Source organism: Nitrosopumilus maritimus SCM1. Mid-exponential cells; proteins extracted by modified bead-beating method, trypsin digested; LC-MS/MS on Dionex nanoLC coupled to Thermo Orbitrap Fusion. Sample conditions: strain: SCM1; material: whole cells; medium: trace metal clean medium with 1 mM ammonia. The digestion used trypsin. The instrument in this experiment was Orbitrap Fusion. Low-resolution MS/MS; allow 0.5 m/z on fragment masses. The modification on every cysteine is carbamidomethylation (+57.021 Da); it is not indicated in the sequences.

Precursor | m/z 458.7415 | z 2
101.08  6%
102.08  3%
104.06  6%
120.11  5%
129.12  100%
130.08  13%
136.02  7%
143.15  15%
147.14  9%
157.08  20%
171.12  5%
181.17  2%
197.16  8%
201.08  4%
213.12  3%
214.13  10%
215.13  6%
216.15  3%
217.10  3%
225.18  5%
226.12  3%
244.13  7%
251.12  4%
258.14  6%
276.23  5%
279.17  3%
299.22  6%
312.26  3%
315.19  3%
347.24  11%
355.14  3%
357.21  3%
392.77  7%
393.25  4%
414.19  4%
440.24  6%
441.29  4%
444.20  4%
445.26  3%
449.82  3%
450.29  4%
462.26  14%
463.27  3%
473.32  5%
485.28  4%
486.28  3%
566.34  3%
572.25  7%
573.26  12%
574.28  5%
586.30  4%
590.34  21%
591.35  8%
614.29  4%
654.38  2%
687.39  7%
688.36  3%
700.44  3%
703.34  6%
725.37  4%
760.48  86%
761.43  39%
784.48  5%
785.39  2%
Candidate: GVGLQDAEK, probability 99%
Modifications: none; Elemental formula: C38H65N11O15; Explained intensity: 65%; Species: Nitrosopumilus maritimus; Precursor neutral mass: 915.468 Da
Peak annotations: 129.12 (a2); 760.48 (y7); 761.43 (y7 isotope); 590.34 (y5); 157.08 (b2); 462.26 (y4); 573.26 (y5-NH3); 347.24 (y3); 214.13 (b3); 147.14 (y1); 591.35 (y5 isotope); 572.25 (y5-H2O); 258.14 (y2-H2O); 299.22 (a4); 703.34 (y6); 276.23 (y2); 574.28 (y5-NH3 isotope); 444.20 (y4-H2O); 463.27 (y4 isotope)